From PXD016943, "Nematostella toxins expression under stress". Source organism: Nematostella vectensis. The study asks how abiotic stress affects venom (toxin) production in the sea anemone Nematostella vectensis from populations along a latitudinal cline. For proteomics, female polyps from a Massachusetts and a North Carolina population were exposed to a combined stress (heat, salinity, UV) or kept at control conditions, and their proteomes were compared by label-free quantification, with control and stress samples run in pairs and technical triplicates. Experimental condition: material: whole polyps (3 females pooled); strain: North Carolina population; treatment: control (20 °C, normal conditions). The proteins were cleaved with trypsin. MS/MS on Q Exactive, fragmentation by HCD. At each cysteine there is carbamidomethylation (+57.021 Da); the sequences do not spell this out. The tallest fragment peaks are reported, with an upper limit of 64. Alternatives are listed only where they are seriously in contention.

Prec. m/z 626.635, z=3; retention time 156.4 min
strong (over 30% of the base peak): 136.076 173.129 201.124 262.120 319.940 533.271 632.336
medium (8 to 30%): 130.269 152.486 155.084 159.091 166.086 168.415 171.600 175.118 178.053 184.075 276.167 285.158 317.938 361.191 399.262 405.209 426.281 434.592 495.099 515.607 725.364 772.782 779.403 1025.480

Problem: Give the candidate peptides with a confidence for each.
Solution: SIYDNFLDMFVQETR
Est. probability: 99%

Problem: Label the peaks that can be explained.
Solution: 175.118: y1, 276.167: y2, 405.209: y3, 533.271: y4, 632.336: y5, 779.403: y6, 1025.480: y8, 201.124: b2, 173.129: a2, 262.120: internal NF, 136.076: Y immonium

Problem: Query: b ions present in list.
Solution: b2.

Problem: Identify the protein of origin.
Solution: Aldehyde dehydrogenase domain-containing protein (NEMVEDRAFT_v1g89632, A7RQD4), residues 296 to 310.